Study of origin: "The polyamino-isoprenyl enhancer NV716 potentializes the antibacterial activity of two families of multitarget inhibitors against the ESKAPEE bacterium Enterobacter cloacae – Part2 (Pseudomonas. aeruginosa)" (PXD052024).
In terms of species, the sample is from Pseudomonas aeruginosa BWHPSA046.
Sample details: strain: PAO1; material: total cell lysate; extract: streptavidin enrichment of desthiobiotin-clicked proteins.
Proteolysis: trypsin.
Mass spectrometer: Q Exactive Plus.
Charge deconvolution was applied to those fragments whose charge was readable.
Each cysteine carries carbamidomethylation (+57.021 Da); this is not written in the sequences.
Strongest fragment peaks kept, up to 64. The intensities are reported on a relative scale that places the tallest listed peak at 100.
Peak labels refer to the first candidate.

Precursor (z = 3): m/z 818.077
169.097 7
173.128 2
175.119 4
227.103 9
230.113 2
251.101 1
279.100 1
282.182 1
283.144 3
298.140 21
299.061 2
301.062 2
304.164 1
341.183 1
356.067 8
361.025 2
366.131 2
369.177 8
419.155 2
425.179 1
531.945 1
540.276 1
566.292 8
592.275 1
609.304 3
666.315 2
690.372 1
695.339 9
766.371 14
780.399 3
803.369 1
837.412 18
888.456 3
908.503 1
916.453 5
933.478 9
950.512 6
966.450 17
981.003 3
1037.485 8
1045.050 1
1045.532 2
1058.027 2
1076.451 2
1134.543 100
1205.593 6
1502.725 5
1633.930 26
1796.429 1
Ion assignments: y1 175.12, y2 304.16, y4 566.29, y5 695.34, y6 766.37, y8 966.45, y9 1037.49, y10 1134.54, y11 1205.59, y14 1502.73, b3 425.18, b5 609.30, b6 780.40, b7 837.41, b8 950.51, b5-NH3 592.28, b8-NH3 933.48, a2 283.14, internal-AP 169.10, internal-PE 227.10, internal-PEA 298.14, internal-PEAA 369.18
Top candidate: FYNALK[Carbamyl]GLPEAAPAEAAEYVER
Posterior probability: 90%
Chemical formula: C111H166N28O35; Monoisotopic mass: 2451.2070 Da; Share of listed intensity explained: 77%; Bond coverage: 14 of 21; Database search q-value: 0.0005; Residues whose order the peaks leave open: F1-N3, A4-L5, P9-A11, E15-A16, Y19-V20